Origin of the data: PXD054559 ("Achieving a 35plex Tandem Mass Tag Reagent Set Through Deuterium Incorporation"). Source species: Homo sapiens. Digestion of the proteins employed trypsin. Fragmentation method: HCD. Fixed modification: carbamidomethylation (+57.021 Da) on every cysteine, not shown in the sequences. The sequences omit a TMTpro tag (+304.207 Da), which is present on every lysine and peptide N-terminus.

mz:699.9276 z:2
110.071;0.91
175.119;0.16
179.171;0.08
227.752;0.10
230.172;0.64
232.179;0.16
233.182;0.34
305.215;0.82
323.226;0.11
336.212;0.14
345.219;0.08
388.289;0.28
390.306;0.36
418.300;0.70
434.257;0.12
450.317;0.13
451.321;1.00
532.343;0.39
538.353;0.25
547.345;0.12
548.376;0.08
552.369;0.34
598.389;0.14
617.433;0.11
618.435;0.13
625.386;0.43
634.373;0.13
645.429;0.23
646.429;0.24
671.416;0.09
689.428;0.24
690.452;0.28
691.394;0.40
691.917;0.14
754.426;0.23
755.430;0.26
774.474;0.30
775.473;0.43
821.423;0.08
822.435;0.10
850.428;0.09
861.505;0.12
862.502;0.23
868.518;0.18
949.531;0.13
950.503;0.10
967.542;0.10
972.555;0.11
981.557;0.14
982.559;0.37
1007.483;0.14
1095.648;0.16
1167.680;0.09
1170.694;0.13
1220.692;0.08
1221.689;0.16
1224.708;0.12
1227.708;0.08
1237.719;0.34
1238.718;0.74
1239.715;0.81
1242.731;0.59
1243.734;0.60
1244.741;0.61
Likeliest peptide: LNLESSK [99%]
Mods: only the fixed ones
Formula: C49[13C]14H109N11[15N]4O19
Monoisotopic mass: 1397.8375 Da
Explained intensity: 30%
Source protein: Golgin subfamily A member 5 (GOLGA5, Q8TBA6)
Species: Homo sapiens
Precursor neutral mass: 1397.841 Da
Order not shown by the fragments: none
Peaks accounted for: 451.321: y_1+; 538.353: y_2+; 625.386: y_3+; 754.426: y_4+; 434.257: y_5++; 981.557: y_6+; 418.300: b_1+; 532.343: b_2+; 645.429: b_3+; 774.474: b_4+; 861.505: b_5+; 390.306: a_1+; 617.433: a_3+; 305.215: tag ion